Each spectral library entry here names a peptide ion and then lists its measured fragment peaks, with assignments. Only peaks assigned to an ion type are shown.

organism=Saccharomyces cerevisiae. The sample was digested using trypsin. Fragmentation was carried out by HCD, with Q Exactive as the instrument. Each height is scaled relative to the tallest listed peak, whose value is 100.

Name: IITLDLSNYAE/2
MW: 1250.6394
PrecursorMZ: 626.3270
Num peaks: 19
87.055 4 immonium N
102.055 8 immonium E
130.050 16 y1-18
136.075 100 immonium Y
148.060 69 y1
187.144 6 int(IT-28)
199.179 42 a2
202.082 7 int(SN)
215.139 8 int(IT)
219.096 31 y2
227.175 27 b2
235.108 4 int(YA)
328.222 6 b3
330.163 8 int(TLD)
365.146 5 int(SNY)
443.249 6 int(ITLD)
669.416 5 b6
738.441 5 b7-18
852.475 5 b8-18
Confidence: secure

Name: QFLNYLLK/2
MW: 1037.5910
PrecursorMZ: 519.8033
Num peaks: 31
84.045 8 immonium Q-17
84.081 12 immonium K-17
86.097 100 immonium L/I
101.071 10 a1
120.080 15 immonium F
129.102 21 y1-18
130.086 23 y1-17
136.075 7 immonium Y
147.112 48 y1
242.186 4 y2-18
248.138 15 a2
258.122 8 b2-18
259.105 5 b2-17
260.195 30 y2
276.133 5 b2
372.190 5 b3-17
373.280 12 y3
391.196 20 int(LNY)
485.248 8 b4-18
486.233 7 b4-17
504.279 5 int(LNYL)
510.795 33 prec-18^2+
536.342 14 y4
633.359 5 y5-17
648.311 20 b5-18
649.300 15 b5-17
650.385 29 y5
761.395 15 b6-18
763.468 22 y6
874.482 4 b7-18
910.532 4 y7
Confidence: secure

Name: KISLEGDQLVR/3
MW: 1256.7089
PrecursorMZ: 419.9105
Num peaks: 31
88.040 23 immonium D
101.071 23 immonium Q
101.108 5 a1
102.055 52 immonium E
145.061 3 int(GD-28)
158.093 11 y1-17
173.056 20 int(GD)
173.128 23 int(IS-28)
175.119 92 y1
194.141 3 y3^2+
201.124 16 int(IS)
242.186 17 b2
257.161 11 y2-17
258.169 4 y4^2+
274.187 98 y2
301.113 6 int(GDQ)
329.219 13 b3
330.167 5 int(SLE)
387.271 100 y3
414.307 20 a4
424.295 5 b4-18
442.302 41 b4
498.304 64 y4-17
515.332 45 y4
543.354 5 a5
571.347 14 b5
629.366 4 prec^2+
630.358 11 y5
687.373 24 y6
743.393 11 b7
871.461 4 b8
Confidence: secure

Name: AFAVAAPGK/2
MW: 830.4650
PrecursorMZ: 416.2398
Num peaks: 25
70.066 7 immonium P
72.081 13 immonium V
84.081 9 immonium K-17
120.081 100 immonium F
129.102 12 y1-18
130.086 4 y1-17
141.102 4 int(AP-28)
143.117 9 int(AV-28)
147.112 12 y1
169.097 4 int(AP)
171.112 4 int(AV)
186.123 22 y2-18
187.107 4 y2-17
191.118 75 a2
204.133 5 y2
219.112 41 b2
242.149 7 int(AVA)
283.175 5 y3-18
290.148 16 b3
301.186 67 y3
313.185 5 int(AVAA)
372.224 10 y4
443.261 15 y5
542.330 13 y6
613.365 24 y7
Confidence: secure

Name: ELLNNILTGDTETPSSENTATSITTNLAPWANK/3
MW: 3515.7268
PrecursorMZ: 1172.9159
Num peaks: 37
243.131 2 b2
261.156 12 y2
284.138 8 int(PW)
332.191 13 y3
342.177 2 int(LNN)
355.176 3 int(APW)
401.167 2 int(PSSE)
455.261 3 int(LLNN)
469.214 2 int(PWAN)
515.207 3 int(PSSEN)
518.269 3 y4
566.292 3 b5-18
567.278 7 b5-17
584.300 7 b5
615.323 100 y5
679.373 12 b6-18
680.363 14 b6-17
686.363 27 y6
697.388 18 b6
793.442 3 b7-17
799.439 9 y7
810.470 8 b7
893.508 3 b8-18
911.520 7 b8
913.474 10 y8
1014.530 10 y9
1052.025 3 y20^2+
1115.583 31 y10
1228.660 11 y11
1295.641 3 b12-18
1315.696 15 y12
1396.696 3 b13-18
1397.683 6 b13-17
1414.697 8 b13
1416.740 16 y13
1487.774 6 y14
1702.867 9 y16
Confidence: secure